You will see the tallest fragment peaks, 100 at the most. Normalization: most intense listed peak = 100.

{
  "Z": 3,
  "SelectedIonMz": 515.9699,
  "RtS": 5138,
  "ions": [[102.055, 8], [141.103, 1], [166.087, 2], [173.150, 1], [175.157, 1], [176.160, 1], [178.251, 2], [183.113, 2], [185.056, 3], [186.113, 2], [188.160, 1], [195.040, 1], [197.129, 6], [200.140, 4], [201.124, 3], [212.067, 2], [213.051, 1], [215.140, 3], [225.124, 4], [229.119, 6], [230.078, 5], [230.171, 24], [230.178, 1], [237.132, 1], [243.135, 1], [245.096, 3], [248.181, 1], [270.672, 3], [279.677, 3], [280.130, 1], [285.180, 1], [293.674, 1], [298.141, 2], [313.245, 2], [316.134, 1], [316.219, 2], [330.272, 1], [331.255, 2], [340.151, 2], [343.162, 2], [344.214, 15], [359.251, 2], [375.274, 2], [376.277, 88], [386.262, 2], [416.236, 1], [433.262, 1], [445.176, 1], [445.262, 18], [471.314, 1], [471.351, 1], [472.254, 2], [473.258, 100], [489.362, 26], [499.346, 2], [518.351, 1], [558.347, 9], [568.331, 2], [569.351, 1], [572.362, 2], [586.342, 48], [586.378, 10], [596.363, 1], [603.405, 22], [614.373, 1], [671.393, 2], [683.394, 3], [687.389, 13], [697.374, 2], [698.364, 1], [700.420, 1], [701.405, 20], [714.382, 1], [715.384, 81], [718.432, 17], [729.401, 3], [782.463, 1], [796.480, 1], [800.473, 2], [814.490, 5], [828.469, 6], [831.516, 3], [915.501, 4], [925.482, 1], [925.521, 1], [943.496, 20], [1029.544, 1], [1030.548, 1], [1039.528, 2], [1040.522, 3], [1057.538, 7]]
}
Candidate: [TMT6plex]-NEIELDNLK[TMT6plex] (99%)
Mods: a TMT 6/10/11-plex tag on the N-terminus and a TMT 6/10/11-plex tag on K9
Molecular formula: C62[13C]8H118N14[15N]2O22
Calculated mass: 1544.8816 Da
Precursor mass error: +4.1 ppm
Backbone bonds with an ion: 8 of 8
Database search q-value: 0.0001
Protein match: Peptidase M24 (Dhaf_4587, B8FWU0)
Labelled peaks: [(102.055, "Imm-E"), (201.124, "int. LD-CO"), (215.140, "int. EI-CO"), (225.124, "int. EI-H2O"), (229.119, "int. LD"), (230.078, "int. DN"), (230.171, "whole tag"), (243.135, "int. EI"), (316.219, "a1"), (343.162, "int. LDN"), (344.214, "b1"), (359.251, "y1-NH3"), (376.277, "y1"), (445.262, "a2"), (471.351, "y2-H2O"), (473.258, "b2"), (489.362, "y2"), (558.347, "a3"), (568.331, "b3-H2O"), (586.342, "b3"), (586.378, "y3-NH3"), (603.405, "y3"), (687.389, "a4"), (697.374, "b4-H2O"), (698.364, "b4-NH3"), (700.420, "y4-H2O"), (701.405, "y4-NH3"), (715.384, "b4"), (718.432, "y4"), (800.473, "a5"), (814.490, "y5-NH3"), (828.469, "b5"), (831.516, "y5"), (915.501, "a6"), (925.482, "b6-H2O"), (943.496, "b6"), (1029.544, "a7"), (1030.548, "a7 M+1"), (1039.528, "b7-H2O"), (1040.522, "b7-NH3"), (1057.538, "b7")]

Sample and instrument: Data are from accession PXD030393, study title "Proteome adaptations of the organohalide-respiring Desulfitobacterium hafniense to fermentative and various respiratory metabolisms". The sample derives from Desulfitobacterium hafniense DCB-2. Sample conditions: strain: DCB-2; material: cells; extract: OFF-Gel peptide fraction; fraction: 01. For digestion, trypsin was used. The spectra come from Orbitrap Fusion Lumos, and fragmentation was by HCD.